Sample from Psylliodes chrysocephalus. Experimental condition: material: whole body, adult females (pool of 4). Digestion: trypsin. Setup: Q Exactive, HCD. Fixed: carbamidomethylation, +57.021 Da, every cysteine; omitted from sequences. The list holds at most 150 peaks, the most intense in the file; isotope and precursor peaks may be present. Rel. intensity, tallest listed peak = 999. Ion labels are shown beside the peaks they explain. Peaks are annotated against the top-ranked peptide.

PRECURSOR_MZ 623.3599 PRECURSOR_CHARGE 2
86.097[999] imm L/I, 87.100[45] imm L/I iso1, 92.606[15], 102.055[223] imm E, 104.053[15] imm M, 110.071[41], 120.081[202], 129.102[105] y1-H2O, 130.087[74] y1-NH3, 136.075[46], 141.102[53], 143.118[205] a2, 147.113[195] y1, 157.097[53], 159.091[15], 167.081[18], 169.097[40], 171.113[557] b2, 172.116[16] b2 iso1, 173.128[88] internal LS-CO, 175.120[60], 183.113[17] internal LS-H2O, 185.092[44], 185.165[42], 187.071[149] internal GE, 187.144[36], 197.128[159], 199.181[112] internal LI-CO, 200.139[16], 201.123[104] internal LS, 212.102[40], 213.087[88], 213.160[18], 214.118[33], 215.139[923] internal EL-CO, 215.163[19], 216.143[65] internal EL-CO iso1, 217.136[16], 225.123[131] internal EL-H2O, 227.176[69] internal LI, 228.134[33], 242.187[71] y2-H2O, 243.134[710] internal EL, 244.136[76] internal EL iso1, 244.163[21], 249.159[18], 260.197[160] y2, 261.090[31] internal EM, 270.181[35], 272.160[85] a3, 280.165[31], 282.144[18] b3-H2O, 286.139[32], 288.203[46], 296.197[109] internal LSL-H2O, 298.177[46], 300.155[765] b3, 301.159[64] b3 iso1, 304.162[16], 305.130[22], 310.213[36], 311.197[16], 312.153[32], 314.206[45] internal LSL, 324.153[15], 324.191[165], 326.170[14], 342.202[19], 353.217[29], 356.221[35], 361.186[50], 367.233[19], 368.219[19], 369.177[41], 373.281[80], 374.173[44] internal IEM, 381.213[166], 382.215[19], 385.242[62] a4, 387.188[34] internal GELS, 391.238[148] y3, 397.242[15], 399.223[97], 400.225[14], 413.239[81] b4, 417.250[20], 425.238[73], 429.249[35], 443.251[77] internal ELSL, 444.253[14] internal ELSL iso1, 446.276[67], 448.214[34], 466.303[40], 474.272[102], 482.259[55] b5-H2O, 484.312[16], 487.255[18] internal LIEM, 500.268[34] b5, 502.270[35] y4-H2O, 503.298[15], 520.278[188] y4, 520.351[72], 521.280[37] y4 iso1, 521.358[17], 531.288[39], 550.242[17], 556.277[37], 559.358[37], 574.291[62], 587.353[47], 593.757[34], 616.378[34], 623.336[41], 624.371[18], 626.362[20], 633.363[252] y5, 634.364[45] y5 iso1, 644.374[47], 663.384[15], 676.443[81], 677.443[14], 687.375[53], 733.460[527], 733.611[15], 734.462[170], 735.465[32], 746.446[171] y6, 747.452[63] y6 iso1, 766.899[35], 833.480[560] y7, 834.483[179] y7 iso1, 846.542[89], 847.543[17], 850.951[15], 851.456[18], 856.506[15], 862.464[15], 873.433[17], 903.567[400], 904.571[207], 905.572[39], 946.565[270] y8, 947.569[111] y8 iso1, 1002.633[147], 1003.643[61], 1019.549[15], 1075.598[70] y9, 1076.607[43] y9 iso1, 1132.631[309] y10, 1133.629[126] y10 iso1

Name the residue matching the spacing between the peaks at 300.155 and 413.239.
The separation is 113.084, consistent with leucine or isoleucine (L/I) at residue mass 113.084.

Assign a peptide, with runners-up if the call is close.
{"LGELSLIEMLK": "99%"}

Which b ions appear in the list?
b2, b3, b4 and b5.